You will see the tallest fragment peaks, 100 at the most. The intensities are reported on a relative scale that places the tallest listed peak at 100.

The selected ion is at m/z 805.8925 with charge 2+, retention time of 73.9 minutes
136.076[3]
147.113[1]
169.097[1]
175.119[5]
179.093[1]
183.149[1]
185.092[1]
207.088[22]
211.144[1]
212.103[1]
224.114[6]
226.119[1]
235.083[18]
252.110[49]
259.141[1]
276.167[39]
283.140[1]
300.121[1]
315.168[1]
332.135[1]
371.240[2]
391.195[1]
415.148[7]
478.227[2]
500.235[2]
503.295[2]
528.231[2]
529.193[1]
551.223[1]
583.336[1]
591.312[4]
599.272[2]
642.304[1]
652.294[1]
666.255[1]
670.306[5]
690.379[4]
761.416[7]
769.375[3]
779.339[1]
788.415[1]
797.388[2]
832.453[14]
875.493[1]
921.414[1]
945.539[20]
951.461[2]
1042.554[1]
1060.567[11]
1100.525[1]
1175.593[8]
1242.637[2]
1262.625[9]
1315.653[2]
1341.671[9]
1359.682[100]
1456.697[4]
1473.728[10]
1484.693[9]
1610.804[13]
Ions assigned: none made
Interpretation: not identified

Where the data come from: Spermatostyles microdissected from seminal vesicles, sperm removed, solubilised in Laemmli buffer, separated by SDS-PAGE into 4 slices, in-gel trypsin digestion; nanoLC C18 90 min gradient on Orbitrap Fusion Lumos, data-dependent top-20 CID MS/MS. Sample details: organism: Cuerna striata; material: spermatostyles (pooled from several males); extract: SDS-PAGE gel slice, in-gel tryptic digest; fraction: gel slice 3. Peptides were produced with trypsin as the protease. Instrument: Orbitrap Fusion Lumos.